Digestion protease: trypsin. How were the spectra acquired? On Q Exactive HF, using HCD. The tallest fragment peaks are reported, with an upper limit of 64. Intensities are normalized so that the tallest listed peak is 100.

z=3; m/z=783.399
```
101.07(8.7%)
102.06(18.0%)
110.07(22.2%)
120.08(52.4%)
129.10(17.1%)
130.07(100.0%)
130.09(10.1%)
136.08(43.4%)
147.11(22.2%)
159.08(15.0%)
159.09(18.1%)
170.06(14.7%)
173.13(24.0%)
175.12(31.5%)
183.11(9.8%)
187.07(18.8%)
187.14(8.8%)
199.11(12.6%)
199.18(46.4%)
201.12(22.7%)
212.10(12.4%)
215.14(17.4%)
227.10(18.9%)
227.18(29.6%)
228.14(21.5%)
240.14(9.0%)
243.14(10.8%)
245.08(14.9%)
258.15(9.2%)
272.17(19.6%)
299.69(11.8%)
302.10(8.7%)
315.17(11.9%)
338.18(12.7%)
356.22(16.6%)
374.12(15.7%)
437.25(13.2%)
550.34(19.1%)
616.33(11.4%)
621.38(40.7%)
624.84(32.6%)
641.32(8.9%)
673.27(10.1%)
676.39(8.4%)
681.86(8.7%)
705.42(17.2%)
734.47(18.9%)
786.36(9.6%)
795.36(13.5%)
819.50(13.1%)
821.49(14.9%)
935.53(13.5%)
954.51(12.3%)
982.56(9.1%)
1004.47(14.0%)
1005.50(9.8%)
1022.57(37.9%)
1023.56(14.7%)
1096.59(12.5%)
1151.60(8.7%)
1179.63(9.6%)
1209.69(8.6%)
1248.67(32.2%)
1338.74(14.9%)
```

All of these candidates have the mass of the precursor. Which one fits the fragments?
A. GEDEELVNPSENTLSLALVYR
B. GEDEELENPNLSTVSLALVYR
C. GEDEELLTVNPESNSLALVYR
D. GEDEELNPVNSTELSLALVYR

Candidate C: GEDEELLTVNPESNSLALVYR. b and y ion matches: 10 for A, 10 for B, 17 for C and 10 for D.

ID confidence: high, 99%
Peak labels:
- Imm-E, 102.06
- Imm-Y, 136.08
- a2, 159.08
- y1, 175.12
- b2, 187.07
- b3, 302.10
- TVN internal, 315.17
- y2, 338.18
- ELL internal, 356.22
- EDE internal, 374.12
- y3, 437.25
- y4, 550.34
- y11-NH3^2, 616.33
- y5, 621.38
- y11^2, 624.84
- b6, 673.27
- y12^2, 681.86
- y6, 734.47
- b7, 786.36
- y7, 821.49
- y8, 935.53
- y9, 1022.57
- y10, 1151.60
- y11, 1248.67